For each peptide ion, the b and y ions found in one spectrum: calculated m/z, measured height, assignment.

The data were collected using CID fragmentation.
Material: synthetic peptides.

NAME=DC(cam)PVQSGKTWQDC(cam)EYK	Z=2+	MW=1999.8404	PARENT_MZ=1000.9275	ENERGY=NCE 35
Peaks
  310.176	0.031 (y2)
  373.118	0.009 (b3)
  436.700	0.001 (b8^2)
  439.219	0.010 (y3)
  472.186	0.032 (b4)
  487.224	0.002 (b9^2)
  565.235	0.001 (y8^2)
  580.264	0.002 (b10^2)
  599.249	0.169 (y4)
  600.245	0.079 (b5)
  644.293	0.002 (b11^2)
  657.793	0.005 (y10^2)
  687.277	0.017 (b6)
  701.309	0.004 (y11^2)
  701.806	0.007 (b12^2)
  714.276	0.064 (y5)
  744.298	0.010 (b7)
  765.338	0.028 (y12^2)
  781.822	0.009 (b13^2)
  814.872	0.031 (y13^2)
  842.335	0.052 (y6)
  846.343	0.017 (b14^2)
  863.399	0.630 (y14^2)
  872.393	0.019 (b8)
  927.875	0.026 (b15^2)
  943.414	1.000 (y15^2)
  973.441	0.060 (b9)
  1028.414	0.098 (y7)
  1129.462	0.156 (y8)
  1159.520	0.019 (b10)
  1257.557	0.046 (y9)
  1287.579	0.040 (b11)
  1314.578	0.092 (y10)
  1401.610	0.152 (y11)
  1402.606	0.233 (b12)
  1529.669	0.040 (y12)
  1562.636	0.010 (b13)
  1628.737	0.005 (y13)
  1691.679	0.039 (b14)
  1725.790	0.012 (y14)
  1854.742	0.005 (b15)

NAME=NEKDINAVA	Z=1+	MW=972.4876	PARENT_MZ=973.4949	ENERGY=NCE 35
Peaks
  372.188	0.015 (b3)
  374.203	0.001 (y4)
  487.215	0.093 (b4)
  487.287	0.093 (y5)
  600.299	0.171 (b5)
  602.314	0.004 (y6)
  714.342	0.091 (b6)
  730.409	0.083 (y7)
  785.379	0.264 (b7)
  859.452	0.016 (y8)
  884.447	1.000 (b8)

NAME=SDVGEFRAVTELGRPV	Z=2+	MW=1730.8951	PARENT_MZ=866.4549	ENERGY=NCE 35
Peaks
  371.240	0.006 (y3)
  428.262	0.014 (y4)
  471.274	0.003 (y9^2)
  481.241	0.002 (b9^2)
  488.199	0.006 (b5)
  531.764	0.001 (b10^2)
  541.346	0.069 (y5)
  549.325	0.016 (y10^2)
  596.286	0.002 (b11^2)
  622.859	0.142 (y11^2)
  635.267	0.013 (b6)
  670.388	0.018 (y6)
  681.338	0.006 (b13^2)
  687.380	0.011 (y12^2)
  715.891	0.052 (y13^2)
  759.389	0.175 (b14^2)
  765.425	1.000 (y14^2)
  771.436	0.043 (y7)
  791.368	0.031 (b7)
  807.915	0.099 (b15^2)
  870.504	0.004 (y8)
  941.541	0.044 (y9)
  961.474	0.016 (b9)
  1062.521	0.005 (b10)
  1097.643	0.004 (y10)
  1191.564	0.049 (b11)
  1244.711	0.004 (y11)
  1304.648	0.010 (b12)
  1361.670	0.007 (b13)
  1373.754	0.002 (y12)
  1430.775	0.002 (y13)
  1517.771	0.018 (b14)
  1529.844	0.001 (y14)

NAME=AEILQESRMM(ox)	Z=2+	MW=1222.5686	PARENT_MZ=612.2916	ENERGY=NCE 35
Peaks
  201.087	0.159 (b2)
  297.094	0.583 (y2)
  314.171	0.468 (b3)
  399.168	0.181 (y6^2)
  427.255	0.333 (b4)
  453.195	0.395 (y3)
  455.710	0.134 (y7^2)
  464.248	0.047 (b8^2)
  512.252	0.524 (y8^2)
  529.769	0.054 (b9^2)
  540.227	0.646 (y4)
  555.314	0.284 (b5)
  576.773	0.026 (y9^2)
  669.269	0.781 (y5)
  684.356	0.288 (b6)
  771.388	0.164 (b7)
  797.328	0.961 (y6)
  910.412	0.488 (y7)
  927.489	1.000 (b8)
  1023.496	0.117 (y8)
  1058.530	0.381 (b9)
  1152.539	0.001 (y9)

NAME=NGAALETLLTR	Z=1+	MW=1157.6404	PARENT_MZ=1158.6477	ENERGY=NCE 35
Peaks
  389.251	0.021 (y3)
  427.230	0.023 (b5)
  502.335	0.107 (y4)
  556.273	0.012 (b6)
  603.382	1.000 (y5)
  657.320	0.038 (b7)
  732.425	0.130 (y6)
  770.404	0.052 (b8)
  845.509	0.090 (y7)
  883.488	0.065 (b9)
  916.546	0.147 (y8)
  984.536	0.079 (b10)
  987.583	0.316 (y9)
  1044.605	0.234 (y10)

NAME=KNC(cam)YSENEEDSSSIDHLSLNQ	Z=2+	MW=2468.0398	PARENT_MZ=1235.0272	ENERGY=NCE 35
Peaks
  374.203	0.009 (y3)
  403.176	0.040 (b3)
  461.235	0.045 (y4)
  557.280	0.011 (y10^2)
  566.239	0.038 (b4)
  574.320	0.030 (y5)
  635.238	0.071 (b10^2)
  653.271	0.070 (b5)
  711.378	0.282 (y6)
  722.270	0.043 (b12^2)
  782.314	0.103 (b6)
  787.352	0.016 (y14^2)
  822.328	0.040 (b14^2)
  826.405	0.144 (y7)
  844.374	0.091 (y15^2)
  896.357	0.083 (b7)
  939.489	0.242 (y8)
  948.371	0.130 (b16^2)
  952.411	0.030 (y17^2)
  1004.913	0.777 (b17^2)
  1025.399	0.218 (b8)
  1026.521	0.346 (y9)
  1048.429	0.237 (b18^2)
  1104.971	0.547 (b19^2)
  1113.553	0.157 (y10)
  1113.958	0.157 (y19^2)
  1154.442	0.404 (b9)
  1161.993	0.822 (b20^2)
  1170.980	1.000 (y20^2)
  1200.585	0.639 (y11)
  1269.469	0.644 (b10)
  1315.612	0.256 (y12)
  1356.501	0.019 (b11)
  1443.533	0.109 (b12)
  1444.655	0.144 (y13)
  1530.565	0.053 (b13)
  1573.698	0.049 (y14)
  1643.649	0.232 (b14)
  1687.741	0.101 (y15)
  1758.676	0.374 (b15)
  1816.783	0.039 (y16)
  1895.735	0.093 (b16)
  1903.815	0.094 (y17)

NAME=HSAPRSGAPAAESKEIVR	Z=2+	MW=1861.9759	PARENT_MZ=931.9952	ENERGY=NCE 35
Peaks
  274.187	0.013 (y2)
  296.135	0.017 (b3)
  387.271	0.262 (y3)
  393.188	0.004 (b4)
  502.257	0.013 (b11^2)
  516.314	0.068 (y4)
  549.289	0.139 (b5)
  550.309	0.042 (y10^2)
  566.778	0.075 (b12^2)
  610.294	0.065 (b13^2)
  614.338	0.004 (y12^2)
  636.321	0.046 (b6)
  644.409	0.085 (y5)
  657.854	0.017 (y13^2)
  674.342	0.071 (b14^2)
  693.343	0.057 (b7)
  731.441	1.000 (y6)
  738.863	0.111 (b15^2)
  764.380	0.276 (b8)
  784.431	0.657 (y15^2)
  795.405	0.269 (b16^2)
  819.950	0.374 (y16^2)
  844.939	0.396 (b17^2)
  860.484	0.086 (y7)
  861.433	0.052 (b9)
  863.466	0.268 (y17^2)
  932.470	0.017 (b10)
  1002.558	0.043 (y9)
  1003.507	0.156 (b11)
  1099.611	0.610 (y10)
  1132.549	0.793 (b12)
  1170.648	0.116 (y11)
  1219.581	0.046 (b13)
  1227.669	0.349 (y12)
  1314.701	0.537 (y13)
  1347.676	0.170 (b14)
  1470.802	0.002 (y14)
  1476.719	0.264 (b15)
  1567.855	0.008 (y15)
  1589.803	0.041 (b16)
  1688.871	0.411 (b17)

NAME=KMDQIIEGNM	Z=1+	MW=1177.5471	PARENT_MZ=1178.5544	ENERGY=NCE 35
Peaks
  375.170	0.069 (b3)
  450.165	0.033 (y4)
  503.228	0.060 (b4)
  563.249	0.062 (y5)
  616.312	0.400 (b5)
  676.333	0.029 (y6)
  729.396	0.732 (b6)
  804.392	0.183 (y7)
  858.439	1.000 (b7)
  915.460	0.370 (b8)
  919.419	0.050 (y8)
  1029.503	0.822 (b9)
  1050.459	0.060 (y9)